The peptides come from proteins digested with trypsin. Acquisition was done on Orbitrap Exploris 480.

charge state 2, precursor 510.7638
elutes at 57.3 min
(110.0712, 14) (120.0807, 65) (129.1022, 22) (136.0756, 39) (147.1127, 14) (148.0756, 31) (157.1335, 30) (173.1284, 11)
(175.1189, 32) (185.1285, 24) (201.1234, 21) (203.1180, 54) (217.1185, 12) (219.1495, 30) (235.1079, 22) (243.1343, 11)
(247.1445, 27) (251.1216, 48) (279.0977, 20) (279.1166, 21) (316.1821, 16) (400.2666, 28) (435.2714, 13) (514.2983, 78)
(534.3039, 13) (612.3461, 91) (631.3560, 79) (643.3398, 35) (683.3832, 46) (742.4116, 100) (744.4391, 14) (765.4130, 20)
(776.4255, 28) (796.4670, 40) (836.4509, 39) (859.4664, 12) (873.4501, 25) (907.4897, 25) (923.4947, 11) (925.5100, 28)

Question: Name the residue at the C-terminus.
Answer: Arginine (R)

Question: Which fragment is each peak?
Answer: 175.1189 = y1 +R, 514.2983 = y4 +PLE, 643.3398 = y5 +E, 742.4116 = y6 +V, 873.4501 = y7 +M, 279.1166 = b2 +FM, 251.1216 = a2, 120.0807 = immonium F

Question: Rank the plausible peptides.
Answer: FMVEPLER
Estimated confidence: confident, 99%
Next best: n/a

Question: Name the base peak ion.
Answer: Peak m/z 742.4116 -> y6: the last 6 residues (VEPLER), charge 1+.

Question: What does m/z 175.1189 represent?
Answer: Assignment for m/z 175.1189: y1, i.e. the last residue (R), charge 1+.